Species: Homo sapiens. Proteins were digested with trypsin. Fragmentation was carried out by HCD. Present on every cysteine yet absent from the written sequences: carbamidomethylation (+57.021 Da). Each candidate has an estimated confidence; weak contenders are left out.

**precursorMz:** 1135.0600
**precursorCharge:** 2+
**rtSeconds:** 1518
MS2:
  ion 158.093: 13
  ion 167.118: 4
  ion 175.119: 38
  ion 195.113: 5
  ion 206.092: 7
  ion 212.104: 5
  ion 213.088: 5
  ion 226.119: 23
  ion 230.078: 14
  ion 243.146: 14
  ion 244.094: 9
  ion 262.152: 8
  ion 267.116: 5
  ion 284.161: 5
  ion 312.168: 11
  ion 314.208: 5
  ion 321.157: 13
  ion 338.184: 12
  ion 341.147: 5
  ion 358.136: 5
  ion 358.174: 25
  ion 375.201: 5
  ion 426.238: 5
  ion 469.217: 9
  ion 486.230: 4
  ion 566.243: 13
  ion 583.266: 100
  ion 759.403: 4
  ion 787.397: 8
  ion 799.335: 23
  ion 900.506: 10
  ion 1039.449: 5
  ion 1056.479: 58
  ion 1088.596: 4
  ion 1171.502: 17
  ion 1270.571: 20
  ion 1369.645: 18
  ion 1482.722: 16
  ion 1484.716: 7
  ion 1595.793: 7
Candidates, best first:
#1 KGGDQTSLLVVDKETDNMYR	99%
Molecular formula: C95H157N27O35S | Theoretical neutral mass: 2268.1056 Da | Error: -0.1 ppm | Explained intensity: 85% | Backbone bonds with an ion: 14 of 19 | Stretches of unproven order: K1-G3, T6-S7, K13-E14, T15-D16
Ion assignments:
ion	m/z
y1	175.119
y2	338.184
y3	469.217
y4	583.266
y6	799.335
y8	1056.479
y9	1171.502
y10	1270.571
y11	1369.645
y12	1482.722
y13	1595.793
b3	243.146
b4	358.174
b5	486.230
b8	787.397
y1-NH3	158.093
y2-NH3	321.157
y4-NH3	566.243
y8-NH3	1039.449
b3-NH3	226.119
b4-NH3	341.147
a8	759.403
internal DN	230.078
internal DQ	244.094
internal SLL	314.208
internal GGDQ	358.136